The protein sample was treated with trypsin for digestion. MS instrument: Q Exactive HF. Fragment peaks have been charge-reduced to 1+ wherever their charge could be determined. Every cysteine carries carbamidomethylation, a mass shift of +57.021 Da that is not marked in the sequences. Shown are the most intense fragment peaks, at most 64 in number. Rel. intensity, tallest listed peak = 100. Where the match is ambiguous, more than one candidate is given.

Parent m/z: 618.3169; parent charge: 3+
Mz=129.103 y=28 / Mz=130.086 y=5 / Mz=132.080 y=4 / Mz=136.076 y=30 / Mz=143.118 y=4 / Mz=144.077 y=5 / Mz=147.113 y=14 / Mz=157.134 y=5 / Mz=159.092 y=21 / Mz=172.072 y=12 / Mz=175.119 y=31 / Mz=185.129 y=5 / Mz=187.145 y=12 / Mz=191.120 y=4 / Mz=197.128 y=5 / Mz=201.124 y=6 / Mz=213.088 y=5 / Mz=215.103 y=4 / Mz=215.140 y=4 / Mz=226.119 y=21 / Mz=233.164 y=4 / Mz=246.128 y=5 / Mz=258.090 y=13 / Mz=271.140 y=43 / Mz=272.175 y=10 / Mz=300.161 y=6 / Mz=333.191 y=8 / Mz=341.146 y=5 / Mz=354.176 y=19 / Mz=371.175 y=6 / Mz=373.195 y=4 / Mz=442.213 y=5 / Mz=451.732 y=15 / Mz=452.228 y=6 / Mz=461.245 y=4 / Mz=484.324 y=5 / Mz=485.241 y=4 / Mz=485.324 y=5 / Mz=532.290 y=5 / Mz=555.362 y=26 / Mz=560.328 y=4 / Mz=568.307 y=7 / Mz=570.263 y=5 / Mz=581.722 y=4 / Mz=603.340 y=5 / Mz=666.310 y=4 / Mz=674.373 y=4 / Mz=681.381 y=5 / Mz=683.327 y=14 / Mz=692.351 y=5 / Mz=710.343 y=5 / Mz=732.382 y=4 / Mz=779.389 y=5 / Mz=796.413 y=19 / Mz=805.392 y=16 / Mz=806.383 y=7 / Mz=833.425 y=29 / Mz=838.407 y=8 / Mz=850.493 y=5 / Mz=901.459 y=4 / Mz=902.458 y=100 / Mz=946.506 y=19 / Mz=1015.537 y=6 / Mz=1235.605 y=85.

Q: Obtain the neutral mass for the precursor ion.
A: Result 1851.929 Da; calc: (m/z − 1.00728) × 3.

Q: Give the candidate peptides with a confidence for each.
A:
  NGVVDPQQLPCLAQWK: confident, 99%

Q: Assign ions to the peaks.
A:
- 129.103: y1-H2O
- 130.086: y1-NH3
- 144.077: a2
- 147.113: y1
- 159.092: immonium W
- 172.072: b2
- 271.140: b3
- 333.191: y2
- 341.146: int DPQ
- 354.176: int PQQ
- 371.175: int LPC
- 442.213: int PCLA
- 451.732: y7^2
- 461.245: y3
- 485.241: b5
- 532.290: y4
- 710.343: b7
- 805.392: y6
- 838.407: b8
- 902.458: y7
- 1015.537: y8

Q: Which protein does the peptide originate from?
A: Uncharacterized protein (BJF96_g8061, A0A2J8DFC5), residues 93 to 108.